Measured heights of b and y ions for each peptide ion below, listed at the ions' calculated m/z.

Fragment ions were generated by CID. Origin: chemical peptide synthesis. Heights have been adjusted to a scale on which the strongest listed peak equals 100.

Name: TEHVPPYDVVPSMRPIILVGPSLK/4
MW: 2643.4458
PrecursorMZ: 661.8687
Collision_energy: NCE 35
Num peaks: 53
231.098 1 b2
251.155 1 y5²⁺
260.197 1 y2
300.689 1 y6²⁺
331.169 1 b6²⁺
357.231 1 y7²⁺
368.156 1 b3
398.264 1 y11³⁺
412.701 1 b7²⁺
413.773 1 y8²⁺
441.944 1 y12³⁺
444.282 1 y4
467.225 1 b4
470.214 2 b8²⁺
470.315 2 y9²⁺
501.303 2 y5
518.842 1 y10²⁺
519.748 11 b9²⁺
536.329 4 y15³⁺
536.933 4 b14³⁺
564.278 1 b5
569.282 22 b10²⁺
569.284 22 b15³⁺
569.351 22 y16³⁺
596.892 1 y11²⁺
600.372 1 y6
607.694 1 y17³⁺
617.809 1 b11²⁺
644.673 1 b17³⁺
682.368 1 b18³⁺
705.929 1 y13²⁺
713.456 1 y7
754.455 100 y14²⁺
795.759 1 b22³⁺
803.989 4 y15²⁺
804.896 1 b14²⁺
805.459 1 y22³⁺
824.394 1 b7
826.540 1 y8
833.454 1 b23³⁺
853.422 1 b15²⁺
853.523 1 y16²⁺
909.964 1 b16²⁺
911.037 1 y17²⁺
939.421 3 b8
939.624 3 y9
992.569 1 y18²⁺
1023.048 1 b18²⁺
1036.677 1 y10
1038.489 4 b9
1072.582 1 b19²⁺
1101.093 1 b20²⁺
1137.557 4 b10

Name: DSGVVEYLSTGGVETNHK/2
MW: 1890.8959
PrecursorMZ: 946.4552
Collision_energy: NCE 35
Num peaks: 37
284.172 1 y2
359.156 7 b4
398.215 3 y3
458.225 5 b5
499.262 11 y4
515.252 1 y10²⁺
571.794 1 y11²⁺
587.267 8 b6
628.305 17 y5
653.325 4 y12²⁺
717.847 9 y13²⁺
727.373 6 y6
750.330 17 b7
767.381 27 y14²⁺
784.395 22 y7
816.915 3 y15²⁺
841.416 51 y8
845.426 19 y16²⁺
863.415 26 b8
873.402 5 b17²⁺
888.942 35 y17²⁺
950.447 1 b9
1029.496 100 y10
1051.494 3 b10
1108.516 3 b11
1142.580 52 y11
1165.537 3 b12
1264.606 6 b13
1305.643 42 y12
1393.648 3 b14
1434.686 28 y13
1494.696 1 b15
1533.754 14 y14
1608.739 1 b16
1632.823 1 y15
1689.844 1 y16
1745.798 4 b17

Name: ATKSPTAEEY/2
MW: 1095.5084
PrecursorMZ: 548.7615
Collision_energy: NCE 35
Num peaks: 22
173.092 10 b2
182.081 42 y1
301.187 17 b3
311.124 23 y2
329.182 1 b7²⁺
388.219 16 b4
393.703 9 b8²⁺
440.166 27 y3
458.225 80 b9²⁺
462.719 7 y8²⁺
485.272 6 b5
511.203 12 y4
513.243 13 y9²⁺
586.320 17 b6
612.251 4 y5
657.357 31 b7
709.304 25 y6
786.399 86 b8
796.336 64 y7
915.442 100 b9
924.431 51 y8
1025.479 1 y9